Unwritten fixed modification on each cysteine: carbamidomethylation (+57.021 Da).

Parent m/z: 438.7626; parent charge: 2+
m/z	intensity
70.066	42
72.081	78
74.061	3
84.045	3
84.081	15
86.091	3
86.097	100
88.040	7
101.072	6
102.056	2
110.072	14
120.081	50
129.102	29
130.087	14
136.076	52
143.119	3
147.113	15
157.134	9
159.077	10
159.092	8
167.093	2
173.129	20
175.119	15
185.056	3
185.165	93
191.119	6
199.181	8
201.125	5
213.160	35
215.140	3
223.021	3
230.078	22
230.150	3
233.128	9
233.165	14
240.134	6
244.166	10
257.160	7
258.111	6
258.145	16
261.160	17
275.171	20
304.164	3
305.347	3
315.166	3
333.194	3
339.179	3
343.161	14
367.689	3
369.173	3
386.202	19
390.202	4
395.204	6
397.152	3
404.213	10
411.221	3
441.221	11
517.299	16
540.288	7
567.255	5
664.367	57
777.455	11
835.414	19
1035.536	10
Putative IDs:
  VLFLEQK [0.99]
Elemental formula: C42H69N9O11; Theoretical neutral mass: 875.5117 Da; Mass error: -1.1 ppm; Intensity explained: 64%; Cleavages seen: 6 of 6; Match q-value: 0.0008; Organism: Verticillium dahliae; Measured neutral mass: 875.511 Da; Stretches of unproven order: none
Peak identities: {"y1": 147.113, "y2": 275.171, "y3": 404.213, "y4": 517.299, "y5": 664.367, "y6": 777.455, "b2": 213.160, "y1-H2O": 129.102, "y1-NH3": 130.087, "y2-H2O": 257.160, "y2-NH3": 258.145, "y3-H2O": 386.202, "a2": 185.165, "int(LF-CO)": 233.165, "int(EQ)": 258.111, "int(LF)": 261.160, "int(FLE)": 390.202, "Imm-V": 72.081, "Imm-E-H2O": 84.045, "Imm-K-NH3": 84.081, "Imm-L/I": 86.097, "Imm-Q": 101.072, "Imm-E": 102.056, "Imm-F": 120.081}

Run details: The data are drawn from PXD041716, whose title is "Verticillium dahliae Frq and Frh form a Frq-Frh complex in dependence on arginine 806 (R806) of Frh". The analysed material came from Verticillium dahliae JR2. Sample conditions: strain: JR2; material: mycelium; medium: simulated xylem medium; time: 2 days; extract: GFP pull-down eluate. enzyme=trypsin. Spectra from Q Exactive HF. Peaks come from MaxQuant's processed lists, in which most multiply charged fragments are given as 1+.